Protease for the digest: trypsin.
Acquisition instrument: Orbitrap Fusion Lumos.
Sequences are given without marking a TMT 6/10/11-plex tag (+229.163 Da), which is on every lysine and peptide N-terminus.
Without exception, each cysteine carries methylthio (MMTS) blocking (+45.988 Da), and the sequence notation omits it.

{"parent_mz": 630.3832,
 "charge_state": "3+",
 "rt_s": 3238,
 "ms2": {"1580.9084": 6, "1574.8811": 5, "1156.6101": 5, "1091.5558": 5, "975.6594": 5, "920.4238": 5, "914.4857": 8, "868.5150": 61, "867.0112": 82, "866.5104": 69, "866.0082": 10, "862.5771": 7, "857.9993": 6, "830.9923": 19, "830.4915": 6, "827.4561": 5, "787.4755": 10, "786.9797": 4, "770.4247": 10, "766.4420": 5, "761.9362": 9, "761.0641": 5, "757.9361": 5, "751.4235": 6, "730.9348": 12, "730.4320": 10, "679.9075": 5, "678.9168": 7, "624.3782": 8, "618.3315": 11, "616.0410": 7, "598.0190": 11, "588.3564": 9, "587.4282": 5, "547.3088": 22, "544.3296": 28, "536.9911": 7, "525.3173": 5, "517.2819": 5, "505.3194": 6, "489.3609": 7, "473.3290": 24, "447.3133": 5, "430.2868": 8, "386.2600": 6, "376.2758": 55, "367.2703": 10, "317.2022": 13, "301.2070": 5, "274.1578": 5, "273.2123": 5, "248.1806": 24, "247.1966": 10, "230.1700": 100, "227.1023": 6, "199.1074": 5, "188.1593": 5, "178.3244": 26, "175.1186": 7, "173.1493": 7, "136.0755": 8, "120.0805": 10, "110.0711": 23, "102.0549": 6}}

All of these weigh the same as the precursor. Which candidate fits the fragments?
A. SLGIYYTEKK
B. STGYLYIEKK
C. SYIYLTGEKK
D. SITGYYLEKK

D, peptide SITGYYLEKK.

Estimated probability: 0.99
Peak identities: 102.05 [Imm-E], 136.08 [Imm-Y], 230.17 [tag ion], 317.20 [b_1], 367.27 [y_2²⁺], 376.28 [y_1], 430.29 [b_2], 588.36 [b_4], 624.38 [prec-H2O³⁺], 679.91 [y_7²⁺], 730.43 [y_8²⁺], 730.93 [y_8²⁺ isotope], 751.42 [b_5], 786.98 [y_9²⁺], 862.58 [y_3], 914.49 [b_6], 975.66 [y_4], 1156.61 [b_8]